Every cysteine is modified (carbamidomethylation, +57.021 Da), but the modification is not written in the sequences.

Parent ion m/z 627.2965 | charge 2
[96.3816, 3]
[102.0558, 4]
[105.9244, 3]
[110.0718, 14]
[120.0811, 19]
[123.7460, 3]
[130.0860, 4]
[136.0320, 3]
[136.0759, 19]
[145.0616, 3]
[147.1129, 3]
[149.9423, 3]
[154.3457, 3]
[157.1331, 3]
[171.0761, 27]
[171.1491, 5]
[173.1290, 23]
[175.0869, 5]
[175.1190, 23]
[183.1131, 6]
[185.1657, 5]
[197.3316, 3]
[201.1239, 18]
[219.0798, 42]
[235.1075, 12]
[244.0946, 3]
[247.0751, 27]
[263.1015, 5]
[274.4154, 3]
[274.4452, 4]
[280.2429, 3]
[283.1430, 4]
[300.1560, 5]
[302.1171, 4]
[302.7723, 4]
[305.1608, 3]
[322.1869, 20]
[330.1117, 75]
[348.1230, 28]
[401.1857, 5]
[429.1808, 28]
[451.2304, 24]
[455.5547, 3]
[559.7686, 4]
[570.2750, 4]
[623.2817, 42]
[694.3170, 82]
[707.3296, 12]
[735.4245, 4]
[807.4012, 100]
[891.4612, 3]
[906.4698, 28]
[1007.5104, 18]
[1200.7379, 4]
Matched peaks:
m/z 175.1190: y1 +R
m/z 322.1869: y2 +F
m/z 451.2304: y3 +E
m/z 623.2817: y5 +GD
m/z 694.3170: y6 +A
m/z 807.4012: y7 +I
m/z 906.4698: y8 +V
m/z 1007.5104: y9 +T
m/z 247.0751: b2 +DM
m/z 348.1230: b3 +T
m/z 305.1608: y2-NH3
m/z 330.1117: b3-H2O
m/z 429.1808: b4-H2O
m/z 219.0798: a2
m/z 173.1290: TV-CO internal
m/z 183.1131: TV-H2O internal
m/z 201.1239: TV internal
m/z 244.0946: AGD internal
m/z 102.0558: imm E
m/z 120.0811: imm F
Match: DMTVIAGDEFR
Conf.: near certain
PTMs: none; Chemical formula: C53H84N14O19S; Calculated monoisotopic mass: 1252.5758 Da; Intensity explained: 76%; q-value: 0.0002; Source protein: Bent, isoform F (bt, D1YSG0); Residues the ladder does not order: D1-M2, G7-D8

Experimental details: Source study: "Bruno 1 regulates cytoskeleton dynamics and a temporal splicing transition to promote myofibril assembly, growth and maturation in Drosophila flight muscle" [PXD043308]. The sample material stems from Drosophila melanogaster. Sample details: material: flight muscle. Protease used: trypsin. How were the spectra acquired? On Q Exactive HF, using HCD.